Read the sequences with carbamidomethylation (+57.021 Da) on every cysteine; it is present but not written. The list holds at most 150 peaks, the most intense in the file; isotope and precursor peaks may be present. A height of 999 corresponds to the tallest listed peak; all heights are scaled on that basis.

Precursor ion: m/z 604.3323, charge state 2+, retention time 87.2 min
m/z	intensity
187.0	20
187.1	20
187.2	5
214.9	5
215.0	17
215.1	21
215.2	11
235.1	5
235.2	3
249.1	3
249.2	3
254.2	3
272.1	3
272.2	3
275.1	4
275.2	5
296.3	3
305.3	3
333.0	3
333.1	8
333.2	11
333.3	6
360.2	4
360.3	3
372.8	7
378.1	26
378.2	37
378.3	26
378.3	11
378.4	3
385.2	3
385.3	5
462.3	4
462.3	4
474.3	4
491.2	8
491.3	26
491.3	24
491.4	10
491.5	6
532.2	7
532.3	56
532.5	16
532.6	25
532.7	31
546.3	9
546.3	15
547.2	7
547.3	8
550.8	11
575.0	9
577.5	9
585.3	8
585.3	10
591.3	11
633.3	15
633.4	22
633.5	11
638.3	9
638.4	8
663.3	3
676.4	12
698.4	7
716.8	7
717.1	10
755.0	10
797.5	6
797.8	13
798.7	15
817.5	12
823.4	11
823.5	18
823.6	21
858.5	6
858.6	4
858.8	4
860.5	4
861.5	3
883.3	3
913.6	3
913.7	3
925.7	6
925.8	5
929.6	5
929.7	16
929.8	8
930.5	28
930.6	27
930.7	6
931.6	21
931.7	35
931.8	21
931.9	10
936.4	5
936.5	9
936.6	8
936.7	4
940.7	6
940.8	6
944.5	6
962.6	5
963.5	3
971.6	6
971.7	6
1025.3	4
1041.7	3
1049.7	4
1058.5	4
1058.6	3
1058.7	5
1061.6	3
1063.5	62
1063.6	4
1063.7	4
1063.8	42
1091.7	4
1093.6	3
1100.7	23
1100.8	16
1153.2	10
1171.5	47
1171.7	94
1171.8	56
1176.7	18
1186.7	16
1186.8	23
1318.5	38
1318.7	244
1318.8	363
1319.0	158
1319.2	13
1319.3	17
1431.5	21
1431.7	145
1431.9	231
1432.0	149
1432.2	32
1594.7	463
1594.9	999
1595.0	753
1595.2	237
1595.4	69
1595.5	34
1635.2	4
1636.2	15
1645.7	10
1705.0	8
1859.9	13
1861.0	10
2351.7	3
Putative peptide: not identified

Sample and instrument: Organisms in this study: Mycoplasmoides genitalium G37 and Mycoplasma mycoides subsp. capri str. GM12. Sample conditions: strain: JCVI-Syn3A; material: membrane-enriched cell fraction; genotype: synthetic minimal genome; medium: SP4 medium with 3 mg/mL maltose; time: stationary phase; extract: trypsin/Lys-C digest, C18 cleanup. Proteins were proteolysed with trypsin. The instrument was LTQ Orbitrap Velos Pro. Fragments were measured at unit resolution, so match them within 0.5 m/z.